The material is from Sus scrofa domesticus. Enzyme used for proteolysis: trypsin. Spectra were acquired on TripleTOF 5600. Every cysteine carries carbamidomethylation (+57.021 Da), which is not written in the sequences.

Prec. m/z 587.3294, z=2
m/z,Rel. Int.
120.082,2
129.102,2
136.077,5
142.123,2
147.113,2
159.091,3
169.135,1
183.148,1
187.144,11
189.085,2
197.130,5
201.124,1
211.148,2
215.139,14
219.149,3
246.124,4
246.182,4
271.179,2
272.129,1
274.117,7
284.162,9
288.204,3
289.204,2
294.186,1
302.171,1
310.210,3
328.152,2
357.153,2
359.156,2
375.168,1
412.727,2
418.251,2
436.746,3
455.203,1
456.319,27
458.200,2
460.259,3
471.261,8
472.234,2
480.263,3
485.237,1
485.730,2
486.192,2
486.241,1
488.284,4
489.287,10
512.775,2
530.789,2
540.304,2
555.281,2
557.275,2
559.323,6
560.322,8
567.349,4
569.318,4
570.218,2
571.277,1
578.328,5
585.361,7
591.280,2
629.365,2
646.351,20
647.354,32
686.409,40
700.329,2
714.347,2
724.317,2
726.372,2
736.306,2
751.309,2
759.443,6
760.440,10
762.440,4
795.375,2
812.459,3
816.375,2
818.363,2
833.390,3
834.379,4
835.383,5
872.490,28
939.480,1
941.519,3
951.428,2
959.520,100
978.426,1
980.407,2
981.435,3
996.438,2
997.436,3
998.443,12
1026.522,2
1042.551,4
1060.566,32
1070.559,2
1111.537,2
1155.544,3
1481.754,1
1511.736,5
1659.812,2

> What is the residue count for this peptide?
Residues: 10.

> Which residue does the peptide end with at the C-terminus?
K (lysine).

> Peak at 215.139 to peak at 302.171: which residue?
A difference of 87.032 is observed; it matches serine (S), residue mass 87.032.

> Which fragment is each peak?
147.113 = y1 +K; 246.182 = y2 +V; 456.319 = y4 +PI; 585.361 = y5 +E; 686.409 = y6 +T; 872.490 = y7 +W; 436.746 = y7^2; 959.520 = y8 +S; 480.263 = y8^2; 1060.566 = y9 +T; 530.789 = y9^2; 215.139 = b2 +IT; 302.171 = b3 +S; 129.102 = y1-H2O; 567.349 = y5-H2O; 471.261 = y8-H2O^2; 1042.551 = y9-H2O; 197.130 = b2-H2O; 284.162 = b3-H2O; 700.329 = b6-H2O; 187.144 = a2; 578.328 = p-H2O^2; 189.085 = int(TS); 246.124 = int(SW-CO); 274.117 = int(SW); 310.210 = int(PIV); 328.152 = int(TEP); 357.153 = int(TSW-H2O); 375.168 = int(TSW); 159.091 = immonium W

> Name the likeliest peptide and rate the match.
  ITSWTEPIVK [99%]

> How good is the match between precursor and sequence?
The calculated value is m/z 587.3293, and the resulting error is +0.1 ppm.

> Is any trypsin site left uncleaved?
It has none.

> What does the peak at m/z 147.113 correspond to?
Identity of m/z 147.113: y1 - the last residue (K), charge 1+.

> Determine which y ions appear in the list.
y1, y2, y4, y5, y6, y7, y8 and y9.